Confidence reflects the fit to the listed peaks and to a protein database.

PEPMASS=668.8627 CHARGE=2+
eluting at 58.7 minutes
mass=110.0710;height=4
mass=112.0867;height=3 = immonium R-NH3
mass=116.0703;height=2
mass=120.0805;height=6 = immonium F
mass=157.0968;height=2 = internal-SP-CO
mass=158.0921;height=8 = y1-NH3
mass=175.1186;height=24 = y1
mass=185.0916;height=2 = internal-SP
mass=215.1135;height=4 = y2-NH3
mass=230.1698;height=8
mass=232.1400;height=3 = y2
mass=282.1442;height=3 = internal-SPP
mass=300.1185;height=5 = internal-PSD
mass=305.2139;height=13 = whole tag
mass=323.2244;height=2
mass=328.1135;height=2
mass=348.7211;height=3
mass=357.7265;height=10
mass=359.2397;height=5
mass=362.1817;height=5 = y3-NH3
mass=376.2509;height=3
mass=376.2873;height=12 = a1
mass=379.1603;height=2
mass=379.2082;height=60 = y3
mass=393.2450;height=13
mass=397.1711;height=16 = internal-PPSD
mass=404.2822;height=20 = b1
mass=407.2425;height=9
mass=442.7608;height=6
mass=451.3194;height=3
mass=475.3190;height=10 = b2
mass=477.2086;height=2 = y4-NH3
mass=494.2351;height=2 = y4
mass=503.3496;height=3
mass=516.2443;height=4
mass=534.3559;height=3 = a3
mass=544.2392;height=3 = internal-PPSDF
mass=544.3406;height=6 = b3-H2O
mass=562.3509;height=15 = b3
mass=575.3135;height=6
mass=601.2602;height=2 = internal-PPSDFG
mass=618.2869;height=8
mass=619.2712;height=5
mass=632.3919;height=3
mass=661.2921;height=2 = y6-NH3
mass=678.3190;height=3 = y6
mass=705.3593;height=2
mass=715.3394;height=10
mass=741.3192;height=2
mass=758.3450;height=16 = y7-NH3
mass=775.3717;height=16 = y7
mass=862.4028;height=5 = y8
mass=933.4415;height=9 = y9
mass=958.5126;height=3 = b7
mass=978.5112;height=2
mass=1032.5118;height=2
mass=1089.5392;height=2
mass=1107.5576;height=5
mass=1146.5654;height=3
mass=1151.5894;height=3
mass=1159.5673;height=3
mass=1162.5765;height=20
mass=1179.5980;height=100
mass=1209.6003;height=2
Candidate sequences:
* (tmtpro)-VASPPSDFGR	near certain
Molecular formula: C53[13C]7H94N14[15N]2O18
Monoisotopic mass: 1335.7108 Da
Error: +0.1 ppm
Bonds covered: 8 of 9
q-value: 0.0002
Observed mass: 1335.711 Da

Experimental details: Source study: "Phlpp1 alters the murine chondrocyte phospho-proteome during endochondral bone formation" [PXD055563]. organism=Mus musculus. Conditions of this sample: material: chondrocytes; extract: total protein (unenriched); fraction: 01. Peptides were generated by digestion with trypsin. MS/MS acquired on Orbitrap Fusion Lumos.